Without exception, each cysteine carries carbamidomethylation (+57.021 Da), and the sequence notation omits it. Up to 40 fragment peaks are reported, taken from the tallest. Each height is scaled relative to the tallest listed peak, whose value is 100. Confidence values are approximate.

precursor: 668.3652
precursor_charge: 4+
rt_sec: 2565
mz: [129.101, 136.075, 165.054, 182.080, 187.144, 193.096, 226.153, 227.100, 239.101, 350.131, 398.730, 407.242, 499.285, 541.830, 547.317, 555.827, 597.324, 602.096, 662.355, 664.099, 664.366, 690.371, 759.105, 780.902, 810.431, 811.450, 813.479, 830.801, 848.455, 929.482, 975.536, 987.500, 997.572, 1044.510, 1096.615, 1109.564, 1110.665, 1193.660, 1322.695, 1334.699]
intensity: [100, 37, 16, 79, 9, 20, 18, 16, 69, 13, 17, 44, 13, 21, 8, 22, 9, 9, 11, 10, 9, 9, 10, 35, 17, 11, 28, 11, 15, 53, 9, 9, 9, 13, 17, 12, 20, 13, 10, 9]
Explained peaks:
mz,ion
182.080,y1
239.101,y2
1109.564,y10
1334.699,y12
780.902,y14++
929.482,y17++
810.431,y22+++
813.479,b7
407.242,b7++
997.572,b9
499.285,b9++
555.827,b10++
811.450,b22+++
350.131,y3-H2O
398.730,b7-NH3++
547.317,b10-NH3++
664.099,precursor-NH3++++
226.153,PK internal
227.100,PE internal
136.075,imm. Y
Possible identities: {"KITIKNDPSLPEPKCVKIGALEGY": "90%"}
Modifications: only the fixed ones | Elemental formula: C120H200N30O36S | Monoisotopic mass: 2669.4462 Da | Precursor mass error: -5.4 ppm | Intensity explained: 61% | Bonds covered: 8 of 23 | Measured neutral mass: 2669.432 Da | Order not shown by the fragments: K1-I2, T3-D7, P8-S9, P11-E12, P13-K14, C15-E22

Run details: The sample was obtained from Homo sapiens. Peptides were fragmented with HCD.